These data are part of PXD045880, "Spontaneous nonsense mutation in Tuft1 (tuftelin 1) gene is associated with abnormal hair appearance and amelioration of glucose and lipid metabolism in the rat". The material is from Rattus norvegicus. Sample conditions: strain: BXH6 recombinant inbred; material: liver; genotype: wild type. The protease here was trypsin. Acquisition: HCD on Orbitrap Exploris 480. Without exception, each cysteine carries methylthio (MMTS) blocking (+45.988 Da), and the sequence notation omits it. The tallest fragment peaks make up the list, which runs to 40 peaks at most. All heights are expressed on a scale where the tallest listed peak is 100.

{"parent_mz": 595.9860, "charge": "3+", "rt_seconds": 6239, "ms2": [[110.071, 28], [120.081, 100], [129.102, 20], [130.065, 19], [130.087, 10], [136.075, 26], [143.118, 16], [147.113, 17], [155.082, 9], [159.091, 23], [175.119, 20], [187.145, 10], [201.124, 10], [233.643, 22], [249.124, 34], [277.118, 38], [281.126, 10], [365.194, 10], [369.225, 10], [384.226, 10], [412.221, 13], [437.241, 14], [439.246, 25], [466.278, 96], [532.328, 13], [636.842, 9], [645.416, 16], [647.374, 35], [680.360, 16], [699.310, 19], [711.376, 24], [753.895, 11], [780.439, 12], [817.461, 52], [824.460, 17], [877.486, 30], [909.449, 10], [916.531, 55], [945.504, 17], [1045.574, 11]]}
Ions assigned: 175.119 y1 | 369.225 y3 | 466.278 y4 | 233.643 y4++ | 780.439 y8 | 877.486 y9 | 439.246 y9++ | 699.310 b6 | 909.449 b8 | 412.221 int(PGSGL) | 437.241 int(PPEL) | 647.374 int(PPELPI)
Assignment: LCPPELPIPGSGLPPPR
Conf.: 0.90
Mods: only the fixed ones | Elemental formula: C81H132N20O21S2 | Calculated monoisotopic mass: 1784.9317 Da | Share of listed intensity explained: 33% | Backbone bonds with an ion: 6 of 16 | From protein: Multifunctional protein CAD (Cad, A0A8I5ZMM2) | Residues: 457-473 | Taxon: Rattus norvegicus | Measured neutral mass: 1784.936 Da | Order not shown by the fragments: L1-L6, P7-I8, G10-L13